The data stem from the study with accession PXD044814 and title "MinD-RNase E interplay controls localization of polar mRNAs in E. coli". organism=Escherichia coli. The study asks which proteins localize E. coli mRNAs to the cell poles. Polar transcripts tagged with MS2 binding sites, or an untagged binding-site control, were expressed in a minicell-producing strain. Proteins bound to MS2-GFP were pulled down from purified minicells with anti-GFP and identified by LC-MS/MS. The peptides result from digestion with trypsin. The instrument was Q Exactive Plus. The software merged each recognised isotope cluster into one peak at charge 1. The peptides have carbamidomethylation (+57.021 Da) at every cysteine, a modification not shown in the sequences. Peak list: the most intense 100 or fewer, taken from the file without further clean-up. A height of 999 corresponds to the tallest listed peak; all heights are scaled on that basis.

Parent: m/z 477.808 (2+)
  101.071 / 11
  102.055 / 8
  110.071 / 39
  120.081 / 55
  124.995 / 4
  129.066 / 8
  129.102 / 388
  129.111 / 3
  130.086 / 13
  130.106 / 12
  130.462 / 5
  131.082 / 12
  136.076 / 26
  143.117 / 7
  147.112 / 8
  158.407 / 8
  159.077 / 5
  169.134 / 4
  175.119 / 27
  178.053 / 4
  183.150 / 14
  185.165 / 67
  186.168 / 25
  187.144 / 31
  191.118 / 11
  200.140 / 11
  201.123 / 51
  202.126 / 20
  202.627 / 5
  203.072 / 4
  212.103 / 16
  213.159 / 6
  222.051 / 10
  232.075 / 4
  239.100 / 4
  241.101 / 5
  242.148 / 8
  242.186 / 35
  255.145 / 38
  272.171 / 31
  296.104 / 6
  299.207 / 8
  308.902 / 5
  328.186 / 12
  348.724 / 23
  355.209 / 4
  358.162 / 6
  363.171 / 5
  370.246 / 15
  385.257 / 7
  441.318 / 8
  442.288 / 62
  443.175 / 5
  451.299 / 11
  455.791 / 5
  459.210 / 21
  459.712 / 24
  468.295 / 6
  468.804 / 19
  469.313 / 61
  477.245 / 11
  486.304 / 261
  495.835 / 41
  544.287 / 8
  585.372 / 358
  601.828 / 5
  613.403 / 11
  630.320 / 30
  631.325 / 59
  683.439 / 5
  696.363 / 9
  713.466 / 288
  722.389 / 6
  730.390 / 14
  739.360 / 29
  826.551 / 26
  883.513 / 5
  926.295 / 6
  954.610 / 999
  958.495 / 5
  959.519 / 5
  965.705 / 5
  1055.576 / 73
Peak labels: 101.071 = a2 | 129.066 = b2 | 175.119 = y1 | 242.148 = b3 | 255.145 = y2-NH3 | 272.171 = y2 | 299.207 = internal GLK | 348.724 = y6-NH3++ | 370.246 = b4 | 385.257 = y3 | 441.318 = a5 | 442.288 = y8++ | 451.299 = b5-H2O | 468.295 = y4-H2O | 468.804 = parent-H2O++ | 469.313 = b5 | 486.304 = y4 | 585.372 = y5 | 683.439 = b7 | 713.466 = y6 | 826.551 = y7 | 954.610 = parent
Candidate peptides:
* AGLKVTLPR	very high
Explained intensity: 63% | Cleavages seen: 8 of 8 | Protein: Ferric uptake regulation protein (fur, P0A9B1) | Organism: Escherichia coli | Neutral mass: 953.601 Da